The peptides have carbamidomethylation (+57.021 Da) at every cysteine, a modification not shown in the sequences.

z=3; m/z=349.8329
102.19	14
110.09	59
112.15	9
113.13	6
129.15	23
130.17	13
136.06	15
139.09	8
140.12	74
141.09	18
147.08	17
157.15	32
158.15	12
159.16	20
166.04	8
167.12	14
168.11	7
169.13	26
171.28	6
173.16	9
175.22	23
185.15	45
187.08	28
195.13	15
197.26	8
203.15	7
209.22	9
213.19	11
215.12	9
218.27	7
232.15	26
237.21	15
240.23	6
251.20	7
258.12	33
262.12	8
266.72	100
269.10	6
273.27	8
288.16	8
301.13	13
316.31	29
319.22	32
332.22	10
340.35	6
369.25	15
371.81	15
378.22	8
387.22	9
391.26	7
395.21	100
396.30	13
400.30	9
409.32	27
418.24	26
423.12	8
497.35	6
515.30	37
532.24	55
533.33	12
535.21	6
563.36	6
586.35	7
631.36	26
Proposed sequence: ETGEVHYGR - 0.99
Mods: none
Elemental formula: C44H66N14O16
Monoisotopic mass: 1046.4781 Da
Error: -1.2 ppm
Backbone bonds with an ion: 7 of 8
Measured neutral mass: 1046.477 Da
Residues whose order the peaks leave open: E1-T2
Fragment assignments:
175.22 y1
232.15 y2
395.21 y3
532.24 y4
266.72 y4 2+
631.36 y5
316.31 y5 2+
409.32 y7 2+
288.16 b3
209.22 b4 2+
157.15 y1-H2O
215.12 y2-NH3
378.22 y3-NH3
203.15 a2
110.09 immonium H
136.06 immonium Y
396.30 y3 13C
533.33 y4 13C

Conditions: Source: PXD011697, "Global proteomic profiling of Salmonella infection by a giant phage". In terms of species, the sample is from Salmonella phage SPN3US. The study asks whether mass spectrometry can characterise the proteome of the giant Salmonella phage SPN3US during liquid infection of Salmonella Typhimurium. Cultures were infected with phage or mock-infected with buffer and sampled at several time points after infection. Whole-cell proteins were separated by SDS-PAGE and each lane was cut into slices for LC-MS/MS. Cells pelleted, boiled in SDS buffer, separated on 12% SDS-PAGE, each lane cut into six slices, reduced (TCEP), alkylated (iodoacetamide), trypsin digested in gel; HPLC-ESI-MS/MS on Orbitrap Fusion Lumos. Conditions of this sample: material: cells; medium: M9CA medium with glucose. Enzyme: trypsin. MS used: Orbitrap Fusion Lumos. MS2 resolution: low (0.5 m/z tolerance).